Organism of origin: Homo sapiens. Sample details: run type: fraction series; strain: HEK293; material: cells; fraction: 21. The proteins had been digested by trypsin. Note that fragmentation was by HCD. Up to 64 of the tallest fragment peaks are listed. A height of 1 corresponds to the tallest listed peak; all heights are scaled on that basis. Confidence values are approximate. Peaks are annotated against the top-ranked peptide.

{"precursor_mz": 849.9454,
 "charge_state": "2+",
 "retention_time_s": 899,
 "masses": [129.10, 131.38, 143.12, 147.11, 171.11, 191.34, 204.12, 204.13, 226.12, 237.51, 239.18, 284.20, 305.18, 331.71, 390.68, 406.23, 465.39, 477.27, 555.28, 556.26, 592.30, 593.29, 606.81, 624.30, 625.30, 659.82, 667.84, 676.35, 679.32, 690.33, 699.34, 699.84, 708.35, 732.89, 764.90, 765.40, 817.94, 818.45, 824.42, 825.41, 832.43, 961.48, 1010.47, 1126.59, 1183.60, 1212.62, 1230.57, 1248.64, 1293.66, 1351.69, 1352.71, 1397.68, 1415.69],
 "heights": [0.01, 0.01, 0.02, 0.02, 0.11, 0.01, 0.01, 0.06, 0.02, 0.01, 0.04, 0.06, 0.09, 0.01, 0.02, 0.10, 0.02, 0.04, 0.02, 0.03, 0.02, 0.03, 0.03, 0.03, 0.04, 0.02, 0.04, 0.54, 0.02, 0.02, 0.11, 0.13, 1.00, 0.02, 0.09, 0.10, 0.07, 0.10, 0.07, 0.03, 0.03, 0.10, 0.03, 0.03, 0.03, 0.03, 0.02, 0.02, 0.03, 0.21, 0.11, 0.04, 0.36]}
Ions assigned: y14++ = 708.35, y14-CH4SO++ = 676.35, y14 = 1415.69, y14-CH4SO = 1351.69, y14-NH3++ = 699.84, y14-H2O++ = 699.34, b2 = 171.11, p-CH4SO++ M+1 = 818.45, y9 = 961.48, y15++ M+1 = 765.40, y4 = 406.23, y3 = 305.18, y15++ = 764.90, y8 = 824.42, p-CH4SO++ = 817.94, y2 = 204.13, b3 = 284.20, y5 = 477.27, y14-H2O = 1397.68, b13 = 1293.66, y12++ = 624.30, y11-CH4SO = 1126.59, y1 = 147.11, y13++ = 659.82, y12-NH3 = 1230.57, a2 = 143.12, b11++ = 555.28, internal PAG = 226.12, y1-H2O = 129.10
Proposed sequence: GLIPAGTQHSM[+15.9949]IATTGK
ID confidence: high
Chemical formula: C72H123N21O24S
Bonds covered: 12 of 16
From protein: Protein PRRC2C (PRRC2C, Q9Y520)
Measured neutral mass: 1697.876 Da